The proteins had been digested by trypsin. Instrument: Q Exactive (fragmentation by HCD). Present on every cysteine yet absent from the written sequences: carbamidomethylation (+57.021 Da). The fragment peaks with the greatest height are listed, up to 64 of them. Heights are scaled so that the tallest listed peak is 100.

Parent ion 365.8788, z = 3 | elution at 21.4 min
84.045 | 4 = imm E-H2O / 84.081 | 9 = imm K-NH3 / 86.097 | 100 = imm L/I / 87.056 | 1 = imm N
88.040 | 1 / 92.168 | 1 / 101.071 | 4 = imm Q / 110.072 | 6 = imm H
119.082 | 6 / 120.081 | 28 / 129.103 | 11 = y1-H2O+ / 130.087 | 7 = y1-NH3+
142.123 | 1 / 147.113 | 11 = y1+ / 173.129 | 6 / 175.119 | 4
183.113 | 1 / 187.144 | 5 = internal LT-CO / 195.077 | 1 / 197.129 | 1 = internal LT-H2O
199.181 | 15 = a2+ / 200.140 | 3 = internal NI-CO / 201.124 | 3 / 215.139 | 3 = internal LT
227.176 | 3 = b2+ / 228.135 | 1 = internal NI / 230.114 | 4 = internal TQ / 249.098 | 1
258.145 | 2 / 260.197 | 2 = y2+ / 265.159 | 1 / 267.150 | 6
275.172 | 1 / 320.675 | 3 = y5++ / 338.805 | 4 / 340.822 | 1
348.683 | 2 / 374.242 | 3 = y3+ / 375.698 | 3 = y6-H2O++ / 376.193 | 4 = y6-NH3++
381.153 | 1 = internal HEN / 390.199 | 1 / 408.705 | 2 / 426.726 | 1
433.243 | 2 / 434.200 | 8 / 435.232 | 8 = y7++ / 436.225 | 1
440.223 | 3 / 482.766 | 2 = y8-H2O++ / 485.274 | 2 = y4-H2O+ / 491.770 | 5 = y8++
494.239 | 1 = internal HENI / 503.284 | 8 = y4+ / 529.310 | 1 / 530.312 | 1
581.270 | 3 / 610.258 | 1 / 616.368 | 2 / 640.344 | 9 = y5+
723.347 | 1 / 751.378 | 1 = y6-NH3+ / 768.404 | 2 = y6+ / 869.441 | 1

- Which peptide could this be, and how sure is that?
  LLTQHENIK (prob. 0.99)